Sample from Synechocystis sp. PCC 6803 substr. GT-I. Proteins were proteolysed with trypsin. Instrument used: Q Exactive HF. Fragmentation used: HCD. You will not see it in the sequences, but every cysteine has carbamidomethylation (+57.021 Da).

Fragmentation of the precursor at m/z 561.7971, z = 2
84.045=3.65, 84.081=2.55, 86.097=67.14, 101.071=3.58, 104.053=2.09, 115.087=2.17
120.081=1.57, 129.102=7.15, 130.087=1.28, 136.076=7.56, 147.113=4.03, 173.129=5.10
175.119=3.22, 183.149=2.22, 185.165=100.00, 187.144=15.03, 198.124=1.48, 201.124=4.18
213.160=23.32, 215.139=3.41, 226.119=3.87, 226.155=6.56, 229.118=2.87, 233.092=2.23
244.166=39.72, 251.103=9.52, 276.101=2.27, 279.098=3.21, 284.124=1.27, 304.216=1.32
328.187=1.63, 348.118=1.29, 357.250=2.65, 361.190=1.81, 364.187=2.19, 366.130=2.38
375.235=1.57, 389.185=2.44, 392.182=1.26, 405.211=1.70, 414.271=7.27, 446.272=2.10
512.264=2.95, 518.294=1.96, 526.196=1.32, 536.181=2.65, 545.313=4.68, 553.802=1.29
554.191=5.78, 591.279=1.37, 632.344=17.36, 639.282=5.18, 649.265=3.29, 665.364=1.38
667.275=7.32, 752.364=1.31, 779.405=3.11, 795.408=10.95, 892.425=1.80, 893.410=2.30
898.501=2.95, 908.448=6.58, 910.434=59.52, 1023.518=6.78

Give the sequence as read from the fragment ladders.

Precursor at m/z 561.7971 and 2+, hence neutral mass 1121.580 Da.

Start at 19.018 (water plus a proton) and follow the y series from the C-terminus:
y1 147.113: +128.095 = K
y2 244.166: +97.053 = P
y3 357.250: +113.084 = L/I
y4 414.271: +57.021 = G
y5 545.313: +131.042 = M
y6 632.344: +87.031 = S
y7 795.408: +163.064 = Y
y8 910.434: +115.026 = a gap consistent with D
y9 1023.518: +113.084 = L/I
Last y -> MH+ (whole peptide): 99.07 = V

b series | from N-terminus | start H+ (1.007):
b2 213.160: +212.153 = possibly L/I + V (order not shown)
b3 328.187: +115.027 = a gap consistent with D

Reading, N- to C-terminus: VL[115.027 Da]YSMGLPK (unresolved stretches are given as masses). L is written for L/I.

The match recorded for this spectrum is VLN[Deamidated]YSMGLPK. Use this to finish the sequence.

Gap 115.027 -> N[Deamidated] (115.027)
Peptide mass: 1121.579 Da (calculated).

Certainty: near certain
Explained peaks: a2 at 185.165; imm L/I at 86.097; y8 at 910.434; y2 at 244.166; b2 at 213.160; y6 at 632.344; y7 at 795.408; internal-YS at 251.103; imm Y at 136.076; y4 at 414.271; y1-H2O at 129.102; y9 at 1023.518; y2-H2O at 226.155; y5 at 545.313; internal-LN[Deamidated]-CO at 201.124; y1 at 147.113; internal-N[Deamidated]Y at 279.098; y9++ at 512.264; internal-LN[Deamidated] at 229.118; y3 at 357.250; imm K-NH3 at 84.081; internal-SMGL at 389.185; internal-N[Deamidated]YS at 366.130; y8-NH3 at 893.410; internal-SMG at 276.101; internal-YS-H2O at 233.092; imm M at 104.053; y8-H2O at 892.425; b3 at 328.187; internal-N[Deamidated]YS-H2O at 348.118; y1-NH3 at 130.087; internal-LN[Deamidated]Y at 392.182